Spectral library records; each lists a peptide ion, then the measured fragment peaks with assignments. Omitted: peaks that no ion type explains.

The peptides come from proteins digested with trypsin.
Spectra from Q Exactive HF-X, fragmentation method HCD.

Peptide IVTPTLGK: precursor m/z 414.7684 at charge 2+
129.10	24	y1-H2O
130.09	6	y1-NH3
147.11	16	y1
185.17	100	a2
186.13	7	y2-H2O
201.13	10	y4-NH3^2+
204.14	16	y2
213.16	42	b2
317.22	16	y3
418.27	11	y4
515.33	37	y5
598.36	11	y6-H2O
616.37	82	y6
715.44	23	y7
Confidence: confident, 99%

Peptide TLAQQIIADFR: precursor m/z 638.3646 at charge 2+
101.07	13	immonium Q
120.08	8	immonium F
175.12	9	y1
187.15	100	a2
197.13	3	b2-H2O
199.18	4	internal-II-CO
200.11	19	internal-AQ
215.14	61	b2
227.18	3	internal-II
257.13	6	internal-QQ
286.18	13	b3
322.19	75	y2
328.17	13	internal-AQQ
396.23	3	b4-H2O
414.24	7	b4
422.74	3	y7-H2O^2+
437.22	9	y3
441.25	6	internal-LAQQ
486.77	11	y8-H2O^2+
508.26	25	y4
524.29	5	b5-H2O
525.28	3	b5-NH3
542.30	6	b5
621.34	48	y5
734.43	39	y6
844.47	4	y7-H2O
845.46	10	y7-NH3
862.49	46	y7
973.53	7	y8-NH3
990.55	19	y8
1044.56	4	y9-NH3
1061.59	46	y9
Confidence: confident, 99%

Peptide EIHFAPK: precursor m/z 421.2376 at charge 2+
110.07	54	immonium H
120.08	100	immonium F
129.10	58	y1-H2O
130.09	24	y1-NH3
147.11	48	y1
215.14	57	a2
244.17	52	y2
264.14	18	b4^2+
300.17	52	y5^2+
315.21	26	y3
356.18	20	internal-HFA
362.19	41	b3-H2O
380.20	19	b3
412.23	42	parent-H2O^2+
462.28	25	y4
509.26	59	b4-H2O
580.30	32	b5-H2O
599.34	28	y5
Confidence: confident, 99%

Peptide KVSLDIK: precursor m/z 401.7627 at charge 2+
101.11	4	a1
129.10	100	y1-H2O
130.09	22	y1-NH3
147.11	47	y1
211.15	4	b2-NH3
228.17	4	b2
242.19	7	y2-H2O
260.20	50	y2
316.15	13	internal-SLD
375.23	12	y3
429.24	3	internal-SLDI
515.32	3	a5
526.29	9	b5-NH3
543.32	17	b5
575.35	25	y5
Confidence: confident, 99%